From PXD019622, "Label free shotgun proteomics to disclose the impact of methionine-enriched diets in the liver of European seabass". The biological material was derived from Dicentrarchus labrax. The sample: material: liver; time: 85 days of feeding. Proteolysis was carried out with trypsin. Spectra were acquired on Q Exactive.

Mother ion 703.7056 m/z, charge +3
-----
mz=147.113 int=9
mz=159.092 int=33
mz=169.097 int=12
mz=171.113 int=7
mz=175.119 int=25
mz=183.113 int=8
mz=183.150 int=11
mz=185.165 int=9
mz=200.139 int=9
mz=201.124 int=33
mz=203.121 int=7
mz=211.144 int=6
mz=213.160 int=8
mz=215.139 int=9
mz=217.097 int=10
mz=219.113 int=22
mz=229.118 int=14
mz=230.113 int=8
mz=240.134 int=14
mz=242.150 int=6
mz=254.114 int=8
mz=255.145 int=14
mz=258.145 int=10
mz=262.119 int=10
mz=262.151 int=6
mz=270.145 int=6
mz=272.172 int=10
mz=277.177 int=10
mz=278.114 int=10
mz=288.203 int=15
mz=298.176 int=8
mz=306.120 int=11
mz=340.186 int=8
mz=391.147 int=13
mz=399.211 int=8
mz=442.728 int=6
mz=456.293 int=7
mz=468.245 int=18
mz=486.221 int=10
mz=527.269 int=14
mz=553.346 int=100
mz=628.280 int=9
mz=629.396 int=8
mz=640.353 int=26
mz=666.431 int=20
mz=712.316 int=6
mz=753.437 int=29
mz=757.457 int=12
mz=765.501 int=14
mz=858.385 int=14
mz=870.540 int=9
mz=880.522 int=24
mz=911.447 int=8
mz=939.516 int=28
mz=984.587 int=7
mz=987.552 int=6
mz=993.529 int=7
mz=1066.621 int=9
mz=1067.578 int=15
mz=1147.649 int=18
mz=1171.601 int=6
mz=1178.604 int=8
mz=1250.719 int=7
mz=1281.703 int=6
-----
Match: EKDNIDITLQWLIQHSR
Posterior probability: 99%
Theoretical neutral mass: 2108.1015 Da; Bonds covered: 10 of 16; Source protein: ADP-ribosylation factor-like protein 8A (LOC127378080, A0A8P4KMM7); Protein positions: 166-182; Residues whose order the peaks leave open: E1-K2, D3-I7, T8-L9
Assigned peaks: 159.092 [imm W], 175.119 [y1], 240.134 [b2-18], 258.145 [b2], 262.151 [y2], 399.211 [y3], 527.269 [y4], 640.353 [y5], 753.437 [y6], 911.447 [b8-18], 939.516 [y7], 1067.578 [y8], 1281.703 [y10]
Probable co-eluting peptide: MVC[Carbamidomethyl]PLEQPSSVDVLPALPR, 3+, precursor 703.37. Ions: 272.172 [y2], 391.147 [b3], 456.293 [y4], 553.346 [y5], 666.431 [y6], 765.501 [y7], 858.385 [b7], 880.522 [y8], 1066.621 [y10], 1250.719 [y12]